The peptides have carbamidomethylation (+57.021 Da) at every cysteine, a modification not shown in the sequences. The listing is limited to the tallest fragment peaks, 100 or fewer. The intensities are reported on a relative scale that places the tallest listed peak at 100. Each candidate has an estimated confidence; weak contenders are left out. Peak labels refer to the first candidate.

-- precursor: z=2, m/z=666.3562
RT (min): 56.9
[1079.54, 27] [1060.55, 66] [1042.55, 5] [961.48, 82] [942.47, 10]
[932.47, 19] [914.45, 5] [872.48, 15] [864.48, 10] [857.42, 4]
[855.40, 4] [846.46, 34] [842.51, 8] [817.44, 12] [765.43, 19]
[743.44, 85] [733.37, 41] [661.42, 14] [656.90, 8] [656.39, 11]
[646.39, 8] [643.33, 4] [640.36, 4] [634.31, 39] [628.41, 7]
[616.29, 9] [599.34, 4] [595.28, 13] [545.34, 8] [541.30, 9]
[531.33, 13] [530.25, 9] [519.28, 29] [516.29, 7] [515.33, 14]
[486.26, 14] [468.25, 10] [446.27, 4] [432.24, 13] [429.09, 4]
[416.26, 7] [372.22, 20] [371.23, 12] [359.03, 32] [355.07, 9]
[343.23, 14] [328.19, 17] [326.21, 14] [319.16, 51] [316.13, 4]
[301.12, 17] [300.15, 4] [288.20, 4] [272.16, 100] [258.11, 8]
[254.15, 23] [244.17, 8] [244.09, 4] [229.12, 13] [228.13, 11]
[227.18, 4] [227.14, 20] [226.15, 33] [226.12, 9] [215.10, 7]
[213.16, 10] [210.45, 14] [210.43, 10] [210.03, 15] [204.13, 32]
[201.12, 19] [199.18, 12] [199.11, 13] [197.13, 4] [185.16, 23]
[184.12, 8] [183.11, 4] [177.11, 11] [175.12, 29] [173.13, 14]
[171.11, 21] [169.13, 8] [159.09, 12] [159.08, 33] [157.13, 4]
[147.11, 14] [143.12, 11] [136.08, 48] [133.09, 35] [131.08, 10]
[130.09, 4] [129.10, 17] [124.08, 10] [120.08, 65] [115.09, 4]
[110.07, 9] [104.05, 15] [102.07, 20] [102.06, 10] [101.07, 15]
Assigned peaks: 129.10 -> y1-H2O, 130.09 -> y1-NH3, 131.08 -> a2, 147.11 -> y1, 159.08 -> b2, 204.13 -> y2, 244.17 -> a3, 254.15 -> b3-H2O, 272.16 -> b3, 319.16 -> y3, 328.19 -> int IVD, 343.23 -> a4, 371.23 -> b4, 432.24 -> y4, 468.25 -> b5-H2O, 486.26 -> b5, 519.28 -> y5, 599.34 -> b6, 616.29 -> y6-H2O, 634.31 -> y6, 733.37 -> y7, 846.46 -> y8, 961.48 -> y9, 1042.55 -> y10-H2O, 1060.55 -> y10
Rank 1: TGIVDLVDSLN(deam)GK
How sure: almost certain
Calculated mass: 1330.6980 Da
Error: -0.1 ppm
Backbone bonds with an ion: 11 of 12
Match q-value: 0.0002
Precursor neutral mass: 1330.698 Da
Residues whose order the peaks leave open: T1-G2

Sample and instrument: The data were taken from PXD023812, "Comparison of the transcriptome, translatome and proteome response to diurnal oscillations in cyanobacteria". Material from Synechocystis sp. PCC 6803 substr. GT-I was analysed. Sample conditions: strain: PCC 6803 substrain GT-I; material: cells; medium: BG-11; setting: turbidostat photobioreactor, artificial day-night light regime, 7% CO2. Protease for the digest: trypsin. Fragmentation by HCD; spectra measured on Q Exactive HF.